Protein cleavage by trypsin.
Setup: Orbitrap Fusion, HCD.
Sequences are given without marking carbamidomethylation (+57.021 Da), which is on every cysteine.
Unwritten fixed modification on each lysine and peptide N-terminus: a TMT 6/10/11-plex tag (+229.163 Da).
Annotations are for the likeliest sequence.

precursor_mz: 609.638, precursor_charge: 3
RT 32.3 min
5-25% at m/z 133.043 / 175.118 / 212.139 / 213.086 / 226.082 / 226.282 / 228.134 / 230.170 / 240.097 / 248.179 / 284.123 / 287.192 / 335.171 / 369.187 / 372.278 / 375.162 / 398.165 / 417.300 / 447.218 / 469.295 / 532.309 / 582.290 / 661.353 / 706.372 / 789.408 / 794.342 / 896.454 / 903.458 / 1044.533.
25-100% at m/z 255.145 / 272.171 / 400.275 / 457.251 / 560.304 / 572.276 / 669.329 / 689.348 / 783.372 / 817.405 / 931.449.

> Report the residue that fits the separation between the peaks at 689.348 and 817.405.
Delta = 128.057; match: glutamine (Q) (residue mass 128.059).

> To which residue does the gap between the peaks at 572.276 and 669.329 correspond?
The gap is 97.053, which matches proline (P), residue mass 97.053.

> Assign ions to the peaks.
y(1)+	175.118
y(2)+	272.171
y(4)+	457.251
y(5)+	572.276
y(6)+	669.329
y(6)++	335.171
y(7)+	783.372
y(8)+	896.454
b(1)+	287.192
b(2)+	400.275
b(3)+	560.304
b(4)+	689.348
b(5)+	817.405
b(6)+	931.449
b(7)+	1044.533
y(2)-NH3+	255.145
y(3)-NH3+	369.187
a(2)+	372.278
a(3)+	532.309
a(4)+	661.353
a(5)+	789.408
a(6)+	903.458
int. PD	213.086
int. NL	228.134
int. PDA	284.123
int. NPDA	398.165
imm(C(cam))	133.043
intact tag	230.170

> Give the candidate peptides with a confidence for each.
GLCEQNLNPDANPR 0.99

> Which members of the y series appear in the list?
y1, y2, y4, y5, y6, y7 and y8.

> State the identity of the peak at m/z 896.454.
m/z 896.454 is labelled y(8)+, which refers to the last 8 residues (LNPDANPR), charge 1+.